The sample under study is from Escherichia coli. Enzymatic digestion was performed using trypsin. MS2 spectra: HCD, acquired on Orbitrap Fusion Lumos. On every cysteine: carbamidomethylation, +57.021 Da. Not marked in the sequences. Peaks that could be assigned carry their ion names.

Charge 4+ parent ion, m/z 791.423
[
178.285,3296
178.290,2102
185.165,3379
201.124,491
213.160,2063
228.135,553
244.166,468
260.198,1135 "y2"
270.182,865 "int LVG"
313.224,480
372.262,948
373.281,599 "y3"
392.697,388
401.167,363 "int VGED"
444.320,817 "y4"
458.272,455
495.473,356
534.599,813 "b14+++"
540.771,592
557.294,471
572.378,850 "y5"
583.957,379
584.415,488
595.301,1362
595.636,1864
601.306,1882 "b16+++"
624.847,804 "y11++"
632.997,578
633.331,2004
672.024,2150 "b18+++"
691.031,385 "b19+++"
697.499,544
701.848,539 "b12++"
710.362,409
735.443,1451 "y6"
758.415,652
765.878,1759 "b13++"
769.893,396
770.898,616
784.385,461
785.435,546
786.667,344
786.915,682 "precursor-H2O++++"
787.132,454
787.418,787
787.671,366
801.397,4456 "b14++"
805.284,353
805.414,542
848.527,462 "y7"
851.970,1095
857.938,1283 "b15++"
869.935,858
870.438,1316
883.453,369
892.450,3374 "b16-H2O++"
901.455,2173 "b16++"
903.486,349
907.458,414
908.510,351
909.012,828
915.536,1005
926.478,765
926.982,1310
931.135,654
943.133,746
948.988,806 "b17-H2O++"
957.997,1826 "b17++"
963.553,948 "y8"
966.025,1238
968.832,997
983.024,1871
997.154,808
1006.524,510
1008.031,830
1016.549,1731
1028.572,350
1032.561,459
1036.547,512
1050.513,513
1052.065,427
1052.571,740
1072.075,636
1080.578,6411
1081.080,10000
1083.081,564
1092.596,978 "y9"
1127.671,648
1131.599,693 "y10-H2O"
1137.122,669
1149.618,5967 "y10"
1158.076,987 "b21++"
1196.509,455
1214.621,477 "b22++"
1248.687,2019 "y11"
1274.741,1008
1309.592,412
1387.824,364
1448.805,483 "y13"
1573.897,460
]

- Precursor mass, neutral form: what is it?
  It comes to 3161.663 Da, via (m/z − 1.00728) × 4.

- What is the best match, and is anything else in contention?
  KYGDKVPENLEEQAISLVGEDLYQALIK (0.99)

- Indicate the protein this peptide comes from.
  UDP-galactopyranose mutase (glf, P37747), residues 122 to 149.

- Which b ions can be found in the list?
  b12, b13, b14, b15, b16, b17, b18, b19, b21 and b22.